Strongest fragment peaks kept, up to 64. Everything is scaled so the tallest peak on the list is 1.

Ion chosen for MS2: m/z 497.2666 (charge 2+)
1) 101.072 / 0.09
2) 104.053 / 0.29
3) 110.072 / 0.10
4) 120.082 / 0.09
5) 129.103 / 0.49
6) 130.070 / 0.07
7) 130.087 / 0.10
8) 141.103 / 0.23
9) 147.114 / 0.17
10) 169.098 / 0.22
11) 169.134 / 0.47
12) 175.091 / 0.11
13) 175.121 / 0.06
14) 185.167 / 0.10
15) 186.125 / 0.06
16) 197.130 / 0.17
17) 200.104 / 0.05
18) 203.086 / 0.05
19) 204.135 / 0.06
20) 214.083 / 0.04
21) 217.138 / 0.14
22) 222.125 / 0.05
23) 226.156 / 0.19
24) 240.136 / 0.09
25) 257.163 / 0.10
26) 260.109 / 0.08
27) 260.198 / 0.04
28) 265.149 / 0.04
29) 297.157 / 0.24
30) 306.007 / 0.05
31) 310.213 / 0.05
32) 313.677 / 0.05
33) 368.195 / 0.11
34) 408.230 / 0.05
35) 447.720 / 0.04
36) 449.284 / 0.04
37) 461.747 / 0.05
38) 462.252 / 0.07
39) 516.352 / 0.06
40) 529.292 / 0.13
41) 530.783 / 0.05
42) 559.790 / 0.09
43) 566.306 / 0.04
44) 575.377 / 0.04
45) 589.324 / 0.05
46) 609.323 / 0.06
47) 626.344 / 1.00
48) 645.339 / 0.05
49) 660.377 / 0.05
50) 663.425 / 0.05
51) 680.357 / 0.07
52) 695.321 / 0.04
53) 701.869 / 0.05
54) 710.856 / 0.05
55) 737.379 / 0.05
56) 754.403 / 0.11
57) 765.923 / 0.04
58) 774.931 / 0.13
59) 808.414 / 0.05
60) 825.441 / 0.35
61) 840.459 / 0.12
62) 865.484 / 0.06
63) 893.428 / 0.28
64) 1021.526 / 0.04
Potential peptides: {"APAQPPAWR": 0.90}
Precursor error: -0.6 ppm; Matched intensity: 39%; Backbone bonds with an ion: 6 of 8; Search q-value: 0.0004; Protein match: Multifunctional fusion protein (msrB, A0A4P6I3A7); Order not fixed by the main ion series: P6-W8
Explained peaks: 175.12 y1; 529.29 y4; 265.15 y4^2; 626.34 y5; 313.68 y5^2; 754.40 y6; 825.44 y7; 461.75 y8^2; 169.10 b2; 240.14 b3; 368.20 b4; 609.32 y5-NH3; 737.38 y6-NH3; 808.41 y7-NH3; 222.13 b3-H2O; 141.10 a2; 297.16 internal PAQ; 101.07 immonium Q

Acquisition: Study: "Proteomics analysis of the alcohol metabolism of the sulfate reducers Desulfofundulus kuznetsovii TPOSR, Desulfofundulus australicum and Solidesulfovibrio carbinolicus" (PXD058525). Protein digestion was performed with trypsin. MS instrument: Orbitrap Exploris 480 | fragmentation: HCD.